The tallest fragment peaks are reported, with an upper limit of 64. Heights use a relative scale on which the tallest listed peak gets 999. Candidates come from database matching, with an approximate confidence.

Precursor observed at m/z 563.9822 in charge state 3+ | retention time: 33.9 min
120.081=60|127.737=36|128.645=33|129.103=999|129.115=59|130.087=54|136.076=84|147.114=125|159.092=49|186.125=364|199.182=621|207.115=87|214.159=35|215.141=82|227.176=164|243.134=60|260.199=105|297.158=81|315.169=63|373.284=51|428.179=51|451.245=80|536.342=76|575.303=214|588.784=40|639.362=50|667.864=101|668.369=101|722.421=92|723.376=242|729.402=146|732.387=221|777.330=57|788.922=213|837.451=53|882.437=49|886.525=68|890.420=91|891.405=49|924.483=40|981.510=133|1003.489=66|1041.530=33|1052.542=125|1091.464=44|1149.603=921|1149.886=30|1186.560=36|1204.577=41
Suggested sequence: ILEGKPAGSDWYLLK (prob. 99%)
Modified residues: none; Molecular formula: C80H124N18O22; Theoretical neutral mass: 1688.9138 Da; Precursor mass error: +6.5 ppm; Share of listed intensity explained: 82%; Bonds covered: 13 of 14; Cleavage: one end was not made by the enzyme; Order taken from the database: G4-K5
Labelled peaks: [(147.114, "y_1"), (260.199, "y_2"), (373.284, "y_3"), (536.342, "y_4"), (722.421, "y_5"), (837.451, "y_6"), (924.483, "y_7"), (981.510, "y_8"), (1052.542, "y_9"), (1149.603, "y_10"), (575.303, "y_10(2+)"), (667.864, "y_12(2+)"), (732.387, "y_13(2+)"), (788.922, "y_14(2+)"), (227.176, "b_2"), (129.103, "y_1-H2O"), (130.087, "y_1-NH3"), (723.376, "y_13-H2O(2+)"), (199.182, "a_2"), (186.125, "GK internal"), (215.141, "LE-CO internal"), (243.134, "LE internal"), (297.158, "EGK-H2O internal"), (315.169, "EGK internal"), (428.179, "PAGSD internal"), (136.076, "immonium Y"), (159.092, "immonium W"), (668.369, "y_12(2+) M+1")]

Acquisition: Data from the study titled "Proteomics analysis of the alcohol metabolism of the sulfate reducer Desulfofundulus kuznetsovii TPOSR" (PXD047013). The sample material stems from Desulfofundulus sp. TPOSR. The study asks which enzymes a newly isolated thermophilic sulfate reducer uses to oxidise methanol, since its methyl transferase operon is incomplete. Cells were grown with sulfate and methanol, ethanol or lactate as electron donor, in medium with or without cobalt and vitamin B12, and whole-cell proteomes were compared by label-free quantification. The sample: strain: TPOSR (DSM 110707); genome: GCF_011393055.1; material: cells; time: mid-exponential phase. Digestion enzyme: trypsin. Setup: Orbitrap Exploris 480, HCD.